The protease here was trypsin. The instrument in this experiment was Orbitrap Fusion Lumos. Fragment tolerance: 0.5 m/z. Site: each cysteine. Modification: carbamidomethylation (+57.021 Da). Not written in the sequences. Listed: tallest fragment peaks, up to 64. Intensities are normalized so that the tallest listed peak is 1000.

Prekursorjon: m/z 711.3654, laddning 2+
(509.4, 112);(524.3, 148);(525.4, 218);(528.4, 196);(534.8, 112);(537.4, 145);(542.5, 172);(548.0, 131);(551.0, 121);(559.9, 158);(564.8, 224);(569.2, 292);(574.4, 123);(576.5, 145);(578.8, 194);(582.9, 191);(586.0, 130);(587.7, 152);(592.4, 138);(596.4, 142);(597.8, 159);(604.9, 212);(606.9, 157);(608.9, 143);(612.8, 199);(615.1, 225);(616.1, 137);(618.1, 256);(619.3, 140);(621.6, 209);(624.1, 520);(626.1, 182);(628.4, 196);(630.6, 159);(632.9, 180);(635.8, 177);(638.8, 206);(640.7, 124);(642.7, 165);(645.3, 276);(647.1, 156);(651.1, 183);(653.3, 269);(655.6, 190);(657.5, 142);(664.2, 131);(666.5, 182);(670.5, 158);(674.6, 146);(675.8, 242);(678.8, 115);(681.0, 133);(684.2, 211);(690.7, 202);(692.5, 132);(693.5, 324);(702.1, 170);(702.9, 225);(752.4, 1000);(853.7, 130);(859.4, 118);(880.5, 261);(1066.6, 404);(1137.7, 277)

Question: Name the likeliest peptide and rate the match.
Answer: GNLAGEKPGAHQSR
Estimated confidence: 0.99

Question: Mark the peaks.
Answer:
524.3 b6-H2O
525.4 b6-NH3
542.5 b6
655.6 y6
670.5 b7
752.4 y7
880.5 y8
1066.6 y10
1137.7 y11

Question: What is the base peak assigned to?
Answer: That peak, m/z 752.4, is y7: the last 7 residues (PGAHQSR), charge 1+.